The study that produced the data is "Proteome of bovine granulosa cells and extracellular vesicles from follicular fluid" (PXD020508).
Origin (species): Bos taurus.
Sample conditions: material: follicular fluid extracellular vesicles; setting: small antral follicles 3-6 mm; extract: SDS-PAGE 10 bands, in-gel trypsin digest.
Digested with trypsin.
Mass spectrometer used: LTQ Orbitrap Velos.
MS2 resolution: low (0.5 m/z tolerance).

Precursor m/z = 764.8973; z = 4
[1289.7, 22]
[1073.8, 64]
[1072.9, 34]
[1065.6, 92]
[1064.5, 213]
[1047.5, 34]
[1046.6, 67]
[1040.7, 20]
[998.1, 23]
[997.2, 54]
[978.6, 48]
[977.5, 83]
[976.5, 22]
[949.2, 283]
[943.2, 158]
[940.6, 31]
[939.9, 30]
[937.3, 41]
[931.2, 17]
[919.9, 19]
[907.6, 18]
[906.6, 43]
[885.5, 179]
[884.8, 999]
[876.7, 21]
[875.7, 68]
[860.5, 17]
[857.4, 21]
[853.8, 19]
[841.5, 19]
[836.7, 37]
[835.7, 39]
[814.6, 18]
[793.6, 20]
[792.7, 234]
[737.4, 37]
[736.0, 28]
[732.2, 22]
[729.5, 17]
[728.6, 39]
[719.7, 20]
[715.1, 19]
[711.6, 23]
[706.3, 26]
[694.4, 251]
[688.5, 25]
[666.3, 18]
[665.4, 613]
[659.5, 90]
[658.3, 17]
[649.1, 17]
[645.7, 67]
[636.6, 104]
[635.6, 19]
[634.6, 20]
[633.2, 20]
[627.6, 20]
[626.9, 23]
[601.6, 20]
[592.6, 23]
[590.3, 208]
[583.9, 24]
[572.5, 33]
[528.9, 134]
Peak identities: y8 (976.5); y14(2+) (792.7); y14(3+) (528.9); y16(2+) (884.8); y16(3+) (590.3); y18(2+) (997.2); y18(3+) (665.4); y19(2+) (1040.7); b10 (977.5); b11 (1064.5); b13 (1289.7); b11-H2O (1046.6); b10 isotope (978.6); b11-H2O isotope (1047.5); b11 isotope (1065.6)
Possible sequences:
- VLSDALHVAASPQPSPGPSLREGEPFELR (0.90)
Modified residues: none
Molecular formula: C135H214N38O43
Calculated monoisotopic mass: 3055.5727 Da
Mass error: -4.1 ppm
Bond coverage: 5 of 28
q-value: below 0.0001
Protein: Prostaglandin F2 receptor negative regulator (PTGFRN, F1MT41)
Position in protein: 140-168
Precursor neutral mass: 3055.560 Da
Order not shown by the fragments: V1-A10, P12-Q13, P14-S15, P16-R21, E22-R29